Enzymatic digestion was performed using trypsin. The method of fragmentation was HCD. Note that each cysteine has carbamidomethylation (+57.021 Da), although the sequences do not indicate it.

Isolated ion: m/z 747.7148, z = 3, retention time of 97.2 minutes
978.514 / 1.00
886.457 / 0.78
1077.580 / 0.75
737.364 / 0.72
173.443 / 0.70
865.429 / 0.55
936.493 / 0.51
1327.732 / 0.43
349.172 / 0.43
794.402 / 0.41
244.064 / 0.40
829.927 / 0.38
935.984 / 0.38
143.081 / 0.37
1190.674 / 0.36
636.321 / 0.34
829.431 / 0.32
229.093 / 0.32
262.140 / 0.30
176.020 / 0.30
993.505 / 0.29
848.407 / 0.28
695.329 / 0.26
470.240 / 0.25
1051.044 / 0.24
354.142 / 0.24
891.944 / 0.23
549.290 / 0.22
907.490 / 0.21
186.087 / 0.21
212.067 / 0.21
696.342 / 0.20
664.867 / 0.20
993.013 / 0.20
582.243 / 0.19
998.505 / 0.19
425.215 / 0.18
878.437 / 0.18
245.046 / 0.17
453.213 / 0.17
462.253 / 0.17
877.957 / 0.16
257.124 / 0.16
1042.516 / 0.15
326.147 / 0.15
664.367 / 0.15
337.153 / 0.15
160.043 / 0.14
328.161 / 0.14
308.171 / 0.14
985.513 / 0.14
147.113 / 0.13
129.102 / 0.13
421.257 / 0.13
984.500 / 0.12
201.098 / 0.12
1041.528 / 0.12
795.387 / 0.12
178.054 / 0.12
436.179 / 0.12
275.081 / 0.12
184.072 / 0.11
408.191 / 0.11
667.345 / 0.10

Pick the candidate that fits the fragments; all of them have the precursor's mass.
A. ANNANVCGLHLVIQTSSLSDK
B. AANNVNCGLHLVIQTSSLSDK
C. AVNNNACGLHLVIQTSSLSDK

Candidate B: AANNVNCGLHLVIQTSSLSDK. b and y ions matched in the spectrum: 16 for A, 20 for B and 14 for C.

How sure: very strong
Fragment annotation: 129.102 = y(1)-H2O, 143.081 = b(2), 147.113 = y(1), 186.087 = int AN, 201.098 = int NN-CO, 229.093 = int NN, 257.124 = b(3), 262.140 = y(2), 275.081 = int NC, 308.171 = int GLH, 328.161 = int NNV, 349.172 = y(3), 354.142 = b(4)-NH3, 421.257 = int GLHL, 453.213 = b(5)-NH3, 462.253 = y(4), 470.240 = b(5), 549.290 = y(5), 636.321 = y(6), 664.367 = y(12)++, 664.867 = y(12)++ M+1, 737.364 = y(7), 794.402 = b(15)-H2O++, 829.431 = y(15)++, 829.927 = y(15)++ M+1, 848.407 = y(8)-NH3, 865.429 = y(8), 886.457 = y(16)++, 935.984 = y(17)++, 936.493 = y(17)++ M+1, 978.514 = y(9), 984.500 = y(18)-NH3++, 993.013 = y(18)++, 1041.528 = y(19)-NH3++, 1077.580 = y(10), 1190.674 = y(11), 1327.732 = y(12)